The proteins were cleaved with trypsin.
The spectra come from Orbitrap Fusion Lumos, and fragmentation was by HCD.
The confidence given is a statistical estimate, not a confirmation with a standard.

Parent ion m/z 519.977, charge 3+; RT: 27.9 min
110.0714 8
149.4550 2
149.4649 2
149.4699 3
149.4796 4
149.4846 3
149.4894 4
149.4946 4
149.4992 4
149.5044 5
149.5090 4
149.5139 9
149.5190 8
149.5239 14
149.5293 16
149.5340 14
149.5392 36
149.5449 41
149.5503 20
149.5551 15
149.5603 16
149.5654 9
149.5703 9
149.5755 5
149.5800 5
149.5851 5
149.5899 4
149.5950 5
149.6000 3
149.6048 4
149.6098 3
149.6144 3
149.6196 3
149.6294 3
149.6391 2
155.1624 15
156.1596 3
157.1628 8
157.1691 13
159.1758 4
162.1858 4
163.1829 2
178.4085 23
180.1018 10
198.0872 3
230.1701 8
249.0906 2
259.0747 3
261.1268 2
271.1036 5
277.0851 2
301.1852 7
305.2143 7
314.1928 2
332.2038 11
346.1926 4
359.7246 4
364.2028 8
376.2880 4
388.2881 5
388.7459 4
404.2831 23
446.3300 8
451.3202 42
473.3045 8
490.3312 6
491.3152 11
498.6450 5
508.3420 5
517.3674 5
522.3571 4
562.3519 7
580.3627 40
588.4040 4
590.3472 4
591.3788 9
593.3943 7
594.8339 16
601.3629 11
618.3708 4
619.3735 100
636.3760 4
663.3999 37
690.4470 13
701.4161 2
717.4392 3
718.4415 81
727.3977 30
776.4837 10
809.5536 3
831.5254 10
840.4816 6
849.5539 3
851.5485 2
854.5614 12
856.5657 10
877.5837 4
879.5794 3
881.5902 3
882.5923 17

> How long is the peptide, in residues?
Its length is 8 residues.

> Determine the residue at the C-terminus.
Lysine, symbol K.

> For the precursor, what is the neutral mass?
From (m/z − 1.00728) × 3 we get 1556.909 Da.

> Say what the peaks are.
451.32: y1
580.36: y2
727.40: y3
364.20: y3^2
840.48: y4
404.28: b1
491.32: b2
619.37: b3
718.44: b4
831.53: b5
562.35: y2-18
663.40: y3-64
332.20: y3-64^2
776.48: y4-64
473.30: b2-18
601.36: b3-18
701.42: b4-17
376.29: a1
591.38: a3
690.45: a4
498.65: precursor-64^3
305.21: tag ion

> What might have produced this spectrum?
[+304.2071]-VSQVIM[+15.9949]EK[+304.2071] - 99%